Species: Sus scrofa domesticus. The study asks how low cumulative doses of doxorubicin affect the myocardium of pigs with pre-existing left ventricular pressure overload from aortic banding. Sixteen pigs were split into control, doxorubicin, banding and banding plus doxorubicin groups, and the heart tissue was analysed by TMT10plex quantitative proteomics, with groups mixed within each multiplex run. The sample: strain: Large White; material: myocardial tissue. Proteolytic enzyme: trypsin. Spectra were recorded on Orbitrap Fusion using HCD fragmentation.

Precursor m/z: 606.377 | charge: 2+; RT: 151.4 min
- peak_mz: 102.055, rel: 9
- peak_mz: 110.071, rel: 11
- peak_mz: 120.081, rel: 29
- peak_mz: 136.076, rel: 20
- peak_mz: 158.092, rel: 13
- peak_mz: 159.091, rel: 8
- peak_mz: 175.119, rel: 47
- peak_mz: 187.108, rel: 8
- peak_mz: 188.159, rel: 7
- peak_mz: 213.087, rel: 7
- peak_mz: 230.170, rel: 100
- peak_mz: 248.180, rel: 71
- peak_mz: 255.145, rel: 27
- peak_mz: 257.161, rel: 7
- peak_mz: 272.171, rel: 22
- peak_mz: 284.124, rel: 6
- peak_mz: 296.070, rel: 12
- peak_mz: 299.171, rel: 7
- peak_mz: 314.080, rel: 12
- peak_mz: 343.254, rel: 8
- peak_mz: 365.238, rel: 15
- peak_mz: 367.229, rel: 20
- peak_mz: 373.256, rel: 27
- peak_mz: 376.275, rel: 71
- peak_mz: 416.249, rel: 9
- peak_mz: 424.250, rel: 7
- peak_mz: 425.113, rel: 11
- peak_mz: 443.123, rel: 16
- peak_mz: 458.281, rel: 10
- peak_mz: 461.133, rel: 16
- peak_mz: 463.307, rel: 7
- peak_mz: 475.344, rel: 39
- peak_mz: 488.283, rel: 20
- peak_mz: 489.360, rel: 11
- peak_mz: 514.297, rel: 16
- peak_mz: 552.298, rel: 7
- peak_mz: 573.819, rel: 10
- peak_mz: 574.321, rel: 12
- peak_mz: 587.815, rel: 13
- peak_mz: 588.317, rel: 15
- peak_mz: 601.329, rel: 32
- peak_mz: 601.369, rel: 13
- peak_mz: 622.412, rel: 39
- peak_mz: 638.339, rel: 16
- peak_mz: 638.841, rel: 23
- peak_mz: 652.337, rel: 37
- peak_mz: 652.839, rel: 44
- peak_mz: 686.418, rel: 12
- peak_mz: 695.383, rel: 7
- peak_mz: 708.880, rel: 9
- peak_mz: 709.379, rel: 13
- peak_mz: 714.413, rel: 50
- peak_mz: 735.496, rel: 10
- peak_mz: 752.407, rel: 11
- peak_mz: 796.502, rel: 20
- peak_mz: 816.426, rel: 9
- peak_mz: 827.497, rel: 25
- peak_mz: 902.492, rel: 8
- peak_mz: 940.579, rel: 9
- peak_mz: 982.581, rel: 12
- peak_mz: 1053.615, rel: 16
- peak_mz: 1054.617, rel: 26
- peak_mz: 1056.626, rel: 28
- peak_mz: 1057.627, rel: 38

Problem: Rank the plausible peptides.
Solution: [+229.1629]-WANIILPR
Match probability: 99%

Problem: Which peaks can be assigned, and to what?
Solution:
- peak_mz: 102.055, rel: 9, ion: ?
- peak_mz: 110.071, rel: 11, ion: ?
- peak_mz: 120.081, rel: 29, ion: ?
- peak_mz: 136.076, rel: 20, ion: ?
- peak_mz: 158.092, rel: 13, ion: y(1)-NH3
- peak_mz: 159.091, rel: 8, ion: imm. W
- peak_mz: 175.119, rel: 47, ion: y(1)
- peak_mz: 187.108, rel: 8, ion: ?
- peak_mz: 188.159, rel: 7, ion: ?
- peak_mz: 213.087, rel: 7, ion: ?
- peak_mz: 230.170, rel: 100, ion: whole tag
- peak_mz: 248.180, rel: 71, ion: ?
- peak_mz: 255.145, rel: 27, ion: y(2)-NH3
- peak_mz: 257.161, rel: 7, ion: ?
- peak_mz: 272.171, rel: 22, ion: y(2)
- peak_mz: 284.124, rel: 6, ion: ?
- peak_mz: 296.070, rel: 12, ion: ?
- peak_mz: 299.171, rel: 7, ion: int. ANI
- peak_mz: 314.080, rel: 12, ion: ?
- peak_mz: 343.254, rel: 8, ion: ?
- peak_mz: 365.238, rel: 15, ion: ?
- peak_mz: 367.229, rel: 20, ion: ?
- peak_mz: 373.256, rel: 27, ion: ?
- peak_mz: 376.275, rel: 71, ion: ?
- peak_mz: 416.249, rel: 9, ion: b(1)
- peak_mz: 424.250, rel: 7, ion: ?
- peak_mz: 425.113, rel: 11, ion: ?
- peak_mz: 443.123, rel: 16, ion: ?
- peak_mz: 458.281, rel: 10, ion: ?
- peak_mz: 461.133, rel: 16, ion: ?
- peak_mz: 463.307, rel: 7, ion: ?
- peak_mz: 475.344, rel: 39, ion: ?
- peak_mz: 488.283, rel: 20, ion: ?
- peak_mz: 489.360, rel: 11, ion: ?
- peak_mz: 514.297, rel: 16, ion: ?
- peak_mz: 552.298, rel: 7, ion: ?
- peak_mz: 573.819, rel: 10, ion: ?
- peak_mz: 574.321, rel: 12, ion: ?
- peak_mz: 587.815, rel: 13, ion: ?
- peak_mz: 588.317, rel: 15, ion: ?
- peak_mz: 601.329, rel: 32, ion: b(3)
- peak_mz: 601.369, rel: 13, ion: ?
- peak_mz: 622.412, rel: 39, ion: ?
- peak_mz: 638.339, rel: 16, ion: ?
- peak_mz: 638.841, rel: 23, ion: ?
- peak_mz: 652.337, rel: 37, ion: ?
- peak_mz: 652.839, rel: 44, ion: ?
- peak_mz: 686.418, rel: 12, ion: a(4)
- peak_mz: 695.383, rel: 7, ion: ?
- peak_mz: 708.880, rel: 9, ion: ?
- peak_mz: 709.379, rel: 13, ion: ?
- peak_mz: 714.413, rel: 50, ion: b(4)
- peak_mz: 735.496, rel: 10, ion: ?
- peak_mz: 752.407, rel: 11, ion: ?
- peak_mz: 796.502, rel: 20, ion: y(7)
- peak_mz: 816.426, rel: 9, ion: ?
- peak_mz: 827.497, rel: 25, ion: b(5)
- peak_mz: 902.492, rel: 8, ion: ?
- peak_mz: 940.579, rel: 9, ion: b(6)
- peak_mz: 982.581, rel: 12, ion: ?
- peak_mz: 1053.615, rel: 16, ion: ?
- peak_mz: 1054.617, rel: 26, ion: ?
- peak_mz: 1056.626, rel: 28, ion: ?
- peak_mz: 1057.627, rel: 38, ion: ?